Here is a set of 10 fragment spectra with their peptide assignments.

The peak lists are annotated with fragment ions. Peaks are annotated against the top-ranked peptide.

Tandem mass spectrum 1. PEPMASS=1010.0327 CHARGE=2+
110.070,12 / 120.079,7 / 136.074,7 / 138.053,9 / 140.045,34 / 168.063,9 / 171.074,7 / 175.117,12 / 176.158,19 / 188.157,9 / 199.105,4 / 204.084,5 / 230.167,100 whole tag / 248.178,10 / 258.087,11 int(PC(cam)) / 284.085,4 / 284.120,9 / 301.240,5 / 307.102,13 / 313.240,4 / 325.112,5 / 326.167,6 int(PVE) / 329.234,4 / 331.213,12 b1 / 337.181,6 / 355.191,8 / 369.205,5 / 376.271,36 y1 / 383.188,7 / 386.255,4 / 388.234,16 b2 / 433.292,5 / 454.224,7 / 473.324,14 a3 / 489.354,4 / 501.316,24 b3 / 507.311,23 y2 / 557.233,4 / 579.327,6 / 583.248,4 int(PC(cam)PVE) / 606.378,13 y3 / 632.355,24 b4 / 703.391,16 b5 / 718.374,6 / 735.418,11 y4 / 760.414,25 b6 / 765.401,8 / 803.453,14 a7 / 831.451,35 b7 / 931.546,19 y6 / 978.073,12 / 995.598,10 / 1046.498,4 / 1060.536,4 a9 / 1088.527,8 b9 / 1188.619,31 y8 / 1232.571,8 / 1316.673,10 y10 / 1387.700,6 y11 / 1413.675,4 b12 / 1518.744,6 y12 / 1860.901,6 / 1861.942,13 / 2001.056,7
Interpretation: (tmt)-TGIMAGAPC(cam)PVEVMK(tmt)
Assignment confidence: 90%

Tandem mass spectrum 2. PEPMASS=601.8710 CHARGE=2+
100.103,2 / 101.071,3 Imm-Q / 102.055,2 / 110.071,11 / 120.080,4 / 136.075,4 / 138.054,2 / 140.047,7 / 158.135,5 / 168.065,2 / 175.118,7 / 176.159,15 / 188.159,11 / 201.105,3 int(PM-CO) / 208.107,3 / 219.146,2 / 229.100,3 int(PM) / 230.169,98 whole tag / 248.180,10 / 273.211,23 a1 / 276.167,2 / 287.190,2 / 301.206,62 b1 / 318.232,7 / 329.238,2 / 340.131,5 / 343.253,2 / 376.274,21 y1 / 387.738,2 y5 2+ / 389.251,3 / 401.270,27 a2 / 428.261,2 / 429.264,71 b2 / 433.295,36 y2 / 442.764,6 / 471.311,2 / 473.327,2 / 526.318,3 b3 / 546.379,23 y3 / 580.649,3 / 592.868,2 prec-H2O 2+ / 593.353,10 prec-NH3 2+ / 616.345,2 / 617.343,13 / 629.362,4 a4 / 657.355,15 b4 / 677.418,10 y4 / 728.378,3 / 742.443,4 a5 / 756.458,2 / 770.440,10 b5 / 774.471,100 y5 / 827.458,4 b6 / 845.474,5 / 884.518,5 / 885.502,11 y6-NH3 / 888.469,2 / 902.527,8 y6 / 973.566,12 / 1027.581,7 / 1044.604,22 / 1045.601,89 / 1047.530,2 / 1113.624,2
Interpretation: (tmt)-AQPMLGK(tmt)
Assignment confidence: 99%

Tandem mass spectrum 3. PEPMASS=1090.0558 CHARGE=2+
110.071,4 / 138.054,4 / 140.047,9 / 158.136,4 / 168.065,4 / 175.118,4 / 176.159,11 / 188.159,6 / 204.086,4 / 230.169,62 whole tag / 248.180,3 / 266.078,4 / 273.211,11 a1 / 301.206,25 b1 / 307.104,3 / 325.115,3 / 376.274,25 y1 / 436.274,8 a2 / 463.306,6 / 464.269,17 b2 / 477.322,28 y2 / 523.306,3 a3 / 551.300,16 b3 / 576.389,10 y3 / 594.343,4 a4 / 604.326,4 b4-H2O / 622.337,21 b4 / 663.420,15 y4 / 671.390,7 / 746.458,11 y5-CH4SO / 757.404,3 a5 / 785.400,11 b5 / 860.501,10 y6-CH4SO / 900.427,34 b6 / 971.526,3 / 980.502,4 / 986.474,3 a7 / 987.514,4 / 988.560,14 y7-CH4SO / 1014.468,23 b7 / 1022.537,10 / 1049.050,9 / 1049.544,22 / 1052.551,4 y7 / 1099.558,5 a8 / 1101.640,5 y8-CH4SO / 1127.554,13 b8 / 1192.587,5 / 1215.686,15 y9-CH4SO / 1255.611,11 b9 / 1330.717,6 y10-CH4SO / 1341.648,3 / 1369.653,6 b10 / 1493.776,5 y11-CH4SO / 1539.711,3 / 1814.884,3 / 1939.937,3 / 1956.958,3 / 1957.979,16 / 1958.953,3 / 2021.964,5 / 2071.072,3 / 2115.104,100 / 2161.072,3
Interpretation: (tmt)-AYSAYDNIQNM(ox)SVTK(tmt)
Assignment confidence: 99%

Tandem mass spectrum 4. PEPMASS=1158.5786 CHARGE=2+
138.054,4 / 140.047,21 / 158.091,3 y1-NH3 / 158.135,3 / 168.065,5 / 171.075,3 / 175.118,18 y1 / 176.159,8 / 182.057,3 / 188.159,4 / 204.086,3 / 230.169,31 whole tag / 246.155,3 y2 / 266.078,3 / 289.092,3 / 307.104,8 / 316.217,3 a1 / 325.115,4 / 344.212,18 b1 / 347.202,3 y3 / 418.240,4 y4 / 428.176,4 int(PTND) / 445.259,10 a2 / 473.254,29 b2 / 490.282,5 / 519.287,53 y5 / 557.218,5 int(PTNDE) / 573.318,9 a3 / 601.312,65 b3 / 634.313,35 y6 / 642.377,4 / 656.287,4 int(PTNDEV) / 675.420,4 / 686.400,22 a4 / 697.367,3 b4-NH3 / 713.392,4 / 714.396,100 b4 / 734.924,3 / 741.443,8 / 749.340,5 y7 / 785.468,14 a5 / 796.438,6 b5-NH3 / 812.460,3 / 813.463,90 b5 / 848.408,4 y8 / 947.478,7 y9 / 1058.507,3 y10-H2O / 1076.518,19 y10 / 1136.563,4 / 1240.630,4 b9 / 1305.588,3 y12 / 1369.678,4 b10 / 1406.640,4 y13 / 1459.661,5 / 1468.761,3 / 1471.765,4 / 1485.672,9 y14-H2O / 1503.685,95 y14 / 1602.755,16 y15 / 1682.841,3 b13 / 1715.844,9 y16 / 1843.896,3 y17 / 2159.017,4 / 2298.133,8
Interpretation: (tmt)-NEQLVPTNDEVVDDTATAR
Assignment confidence: 99%

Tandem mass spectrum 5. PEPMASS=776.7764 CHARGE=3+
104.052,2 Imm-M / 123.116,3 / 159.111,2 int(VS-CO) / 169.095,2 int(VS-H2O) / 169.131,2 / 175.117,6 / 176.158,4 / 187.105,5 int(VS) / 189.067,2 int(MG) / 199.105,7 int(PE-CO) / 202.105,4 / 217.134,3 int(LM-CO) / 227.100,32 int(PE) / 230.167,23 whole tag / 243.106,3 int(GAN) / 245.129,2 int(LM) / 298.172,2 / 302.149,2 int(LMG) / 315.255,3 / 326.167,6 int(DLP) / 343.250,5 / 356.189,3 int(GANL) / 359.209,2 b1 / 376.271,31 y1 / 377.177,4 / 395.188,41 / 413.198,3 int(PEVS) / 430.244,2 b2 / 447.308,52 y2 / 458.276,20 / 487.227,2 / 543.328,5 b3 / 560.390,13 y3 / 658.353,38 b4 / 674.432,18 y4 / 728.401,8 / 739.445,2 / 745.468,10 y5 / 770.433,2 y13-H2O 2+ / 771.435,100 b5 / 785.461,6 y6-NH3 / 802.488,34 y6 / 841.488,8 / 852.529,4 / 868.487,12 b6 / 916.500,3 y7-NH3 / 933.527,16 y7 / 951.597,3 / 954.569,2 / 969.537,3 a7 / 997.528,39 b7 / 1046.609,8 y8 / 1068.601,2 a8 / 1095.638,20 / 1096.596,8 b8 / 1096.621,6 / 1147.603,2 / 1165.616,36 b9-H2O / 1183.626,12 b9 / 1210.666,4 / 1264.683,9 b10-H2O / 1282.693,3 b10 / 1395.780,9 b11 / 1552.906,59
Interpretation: (tmt)-EALDLPEVSVLMGANLAK(tmt)
Assignment confidence: 99%

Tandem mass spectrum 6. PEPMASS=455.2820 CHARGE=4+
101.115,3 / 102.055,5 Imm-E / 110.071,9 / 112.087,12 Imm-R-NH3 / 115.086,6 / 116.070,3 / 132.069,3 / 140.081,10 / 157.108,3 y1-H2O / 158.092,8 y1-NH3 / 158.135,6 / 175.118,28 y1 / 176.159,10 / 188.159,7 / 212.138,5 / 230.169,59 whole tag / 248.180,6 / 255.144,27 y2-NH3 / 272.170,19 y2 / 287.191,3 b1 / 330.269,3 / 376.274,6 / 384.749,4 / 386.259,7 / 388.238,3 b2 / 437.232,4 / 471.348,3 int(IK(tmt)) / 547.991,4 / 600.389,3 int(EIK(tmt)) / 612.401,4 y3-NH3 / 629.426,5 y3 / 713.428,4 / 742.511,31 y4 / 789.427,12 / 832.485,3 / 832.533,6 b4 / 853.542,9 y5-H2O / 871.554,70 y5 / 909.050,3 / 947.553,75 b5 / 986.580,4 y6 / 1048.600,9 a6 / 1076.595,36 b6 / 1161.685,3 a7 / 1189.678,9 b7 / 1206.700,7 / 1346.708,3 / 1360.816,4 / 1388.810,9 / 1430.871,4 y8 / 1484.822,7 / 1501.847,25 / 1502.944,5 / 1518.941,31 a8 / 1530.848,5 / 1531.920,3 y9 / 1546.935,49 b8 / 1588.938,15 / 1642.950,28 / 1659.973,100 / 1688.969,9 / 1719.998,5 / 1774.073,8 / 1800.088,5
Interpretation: (tmt)-GTSK(tmt)DEIK(tmt)PR
Assignment confidence: 99%

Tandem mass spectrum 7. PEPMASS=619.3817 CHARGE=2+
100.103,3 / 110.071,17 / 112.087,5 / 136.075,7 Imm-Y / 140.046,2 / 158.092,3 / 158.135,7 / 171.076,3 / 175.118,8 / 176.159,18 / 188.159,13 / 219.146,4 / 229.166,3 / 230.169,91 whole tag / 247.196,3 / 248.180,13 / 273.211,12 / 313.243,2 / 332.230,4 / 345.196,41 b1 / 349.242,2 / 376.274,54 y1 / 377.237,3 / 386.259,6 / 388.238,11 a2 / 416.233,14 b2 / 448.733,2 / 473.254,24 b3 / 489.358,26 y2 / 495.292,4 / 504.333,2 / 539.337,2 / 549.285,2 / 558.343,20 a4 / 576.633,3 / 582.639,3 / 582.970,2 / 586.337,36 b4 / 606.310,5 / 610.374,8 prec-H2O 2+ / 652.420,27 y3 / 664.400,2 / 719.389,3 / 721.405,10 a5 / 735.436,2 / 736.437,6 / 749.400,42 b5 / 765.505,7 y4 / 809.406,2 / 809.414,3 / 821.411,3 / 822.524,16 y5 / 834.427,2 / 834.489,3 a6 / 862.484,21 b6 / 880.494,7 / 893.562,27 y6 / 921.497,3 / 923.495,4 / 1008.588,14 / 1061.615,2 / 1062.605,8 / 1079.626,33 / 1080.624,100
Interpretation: (tmt)-DAGLYLK(tmt)
Assignment confidence: 99%

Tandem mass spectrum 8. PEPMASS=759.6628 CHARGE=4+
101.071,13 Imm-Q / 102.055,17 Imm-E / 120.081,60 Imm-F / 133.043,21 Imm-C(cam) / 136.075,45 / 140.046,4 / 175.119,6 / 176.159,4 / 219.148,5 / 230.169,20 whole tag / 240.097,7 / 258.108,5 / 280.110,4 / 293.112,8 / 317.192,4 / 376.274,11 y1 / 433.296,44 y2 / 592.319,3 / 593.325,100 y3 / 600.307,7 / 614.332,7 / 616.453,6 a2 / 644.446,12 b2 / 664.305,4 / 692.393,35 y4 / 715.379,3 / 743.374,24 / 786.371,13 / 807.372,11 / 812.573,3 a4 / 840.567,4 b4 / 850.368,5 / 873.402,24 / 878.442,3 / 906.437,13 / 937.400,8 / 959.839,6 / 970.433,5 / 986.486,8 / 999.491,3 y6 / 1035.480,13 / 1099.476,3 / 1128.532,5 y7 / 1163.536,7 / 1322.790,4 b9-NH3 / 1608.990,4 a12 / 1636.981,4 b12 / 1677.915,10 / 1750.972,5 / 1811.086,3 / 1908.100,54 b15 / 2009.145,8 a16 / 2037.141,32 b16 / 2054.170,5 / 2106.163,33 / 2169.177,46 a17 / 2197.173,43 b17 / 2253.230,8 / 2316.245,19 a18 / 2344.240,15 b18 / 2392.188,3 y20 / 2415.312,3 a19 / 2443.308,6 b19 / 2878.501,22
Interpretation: (tmt)-GK(tmt)PVGGQTRPTVVGDEC(cam)FVC(cam)GK(tmt)
Assignment confidence: 90%

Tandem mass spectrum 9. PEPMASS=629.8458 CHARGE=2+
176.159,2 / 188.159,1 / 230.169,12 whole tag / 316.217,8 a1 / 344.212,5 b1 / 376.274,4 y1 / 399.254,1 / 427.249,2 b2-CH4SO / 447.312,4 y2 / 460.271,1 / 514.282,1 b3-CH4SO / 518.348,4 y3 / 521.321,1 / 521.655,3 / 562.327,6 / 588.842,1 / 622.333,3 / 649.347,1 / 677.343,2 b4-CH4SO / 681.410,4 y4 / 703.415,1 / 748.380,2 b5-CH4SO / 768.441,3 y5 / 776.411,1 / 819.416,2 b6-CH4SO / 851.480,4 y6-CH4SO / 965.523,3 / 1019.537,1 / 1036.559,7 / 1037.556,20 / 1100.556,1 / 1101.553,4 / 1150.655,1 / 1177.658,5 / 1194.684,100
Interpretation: (tmt)-NM(ox)SYAAK(tmt)
Assignment confidence: 90%

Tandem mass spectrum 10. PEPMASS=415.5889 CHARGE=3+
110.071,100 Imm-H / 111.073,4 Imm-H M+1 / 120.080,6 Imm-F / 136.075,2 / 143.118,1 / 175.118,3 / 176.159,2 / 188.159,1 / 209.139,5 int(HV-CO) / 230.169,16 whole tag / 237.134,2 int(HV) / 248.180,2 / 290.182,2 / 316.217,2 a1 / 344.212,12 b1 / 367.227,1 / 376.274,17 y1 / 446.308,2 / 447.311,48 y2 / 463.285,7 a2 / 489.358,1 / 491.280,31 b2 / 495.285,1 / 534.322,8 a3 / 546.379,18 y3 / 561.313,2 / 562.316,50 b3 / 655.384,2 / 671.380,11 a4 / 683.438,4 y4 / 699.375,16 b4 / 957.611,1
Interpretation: (tmt)-NFAHVAK(tmt)
Assignment confidence: 99%

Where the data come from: The sample originates from Nematostella vectensis. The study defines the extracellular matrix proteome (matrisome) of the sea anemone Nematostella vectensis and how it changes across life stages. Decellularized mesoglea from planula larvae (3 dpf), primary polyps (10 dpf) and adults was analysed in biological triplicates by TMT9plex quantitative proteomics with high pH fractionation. Enzymatic digestion was performed using trypsin. Measured on Q Exactive.